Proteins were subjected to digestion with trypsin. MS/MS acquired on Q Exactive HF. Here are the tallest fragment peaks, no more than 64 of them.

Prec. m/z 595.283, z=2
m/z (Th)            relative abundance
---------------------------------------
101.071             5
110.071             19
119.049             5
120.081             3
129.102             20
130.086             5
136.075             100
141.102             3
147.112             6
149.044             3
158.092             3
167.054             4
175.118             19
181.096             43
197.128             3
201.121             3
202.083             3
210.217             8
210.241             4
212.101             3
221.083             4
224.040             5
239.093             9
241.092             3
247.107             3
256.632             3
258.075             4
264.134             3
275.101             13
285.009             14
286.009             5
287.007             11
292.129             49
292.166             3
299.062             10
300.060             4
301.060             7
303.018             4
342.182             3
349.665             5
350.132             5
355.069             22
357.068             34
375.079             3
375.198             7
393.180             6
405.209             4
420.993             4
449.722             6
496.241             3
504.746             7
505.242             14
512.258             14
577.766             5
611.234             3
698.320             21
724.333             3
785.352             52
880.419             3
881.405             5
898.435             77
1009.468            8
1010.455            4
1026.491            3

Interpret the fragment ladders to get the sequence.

The precursor m/z of 595.283 at charge 2+ translates to a neutral mass of 1188.551 Da.

y series, reading in from the C-terminus, initial value water plus a proton (19.018):
y1 175.118: +156.100 = R
y3 375.198: +200.080 = a mass that would fit A + E, or C + P
y4 512.258: +137.060 = H
y? 698.320: +186.062 = a mass that would fit W, or A + D, or E + G
y? 785.352: +87.032 = S
y? 898.435: +113.083 = L/I
y? 1026.491: +128.056 = Q
Remainder from the last y ion to MH+: 163.07 = Y

We read the b series from the N-terminus, starting from a proton (1.007):
b2 292.129: +291.122 = a mass that would fit Q + Y
b3 405.209: +113.080 = L/I

Sequence with mass gaps: YQLS(186.062 Da)H(200.080 Da)R. L is written for L/I.

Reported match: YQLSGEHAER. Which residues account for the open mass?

Gap 186.062 -> GE (186.064)
Gap 200.080 -> AE (200.080)
Total: 1188.552 Da calculated, 1188.551 Da from the precursor.

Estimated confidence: confident, 99%
Assignments: 101.071 Q immonium, 110.071 H immonium, 136.075 Y immonium, 158.092 y1-NH3+, 175.118 y1+, 201.121 internal LS, 264.134 a2+, 275.101 b2-NH3+, 292.129 b2+, 349.665 y6++, 375.198 y3+, 393.180 y7++, 405.209 b3+, 449.722 y8++, 504.746 y9-H2O++, 505.242 y9-NH3++, 512.258 y4+, 698.320 y6+, 785.352 y7+, 880.419 y8-H2O+, 881.405 y8-NH3+, 898.435 y8+, 1009.468 y9-NH3+, 1026.491 y9+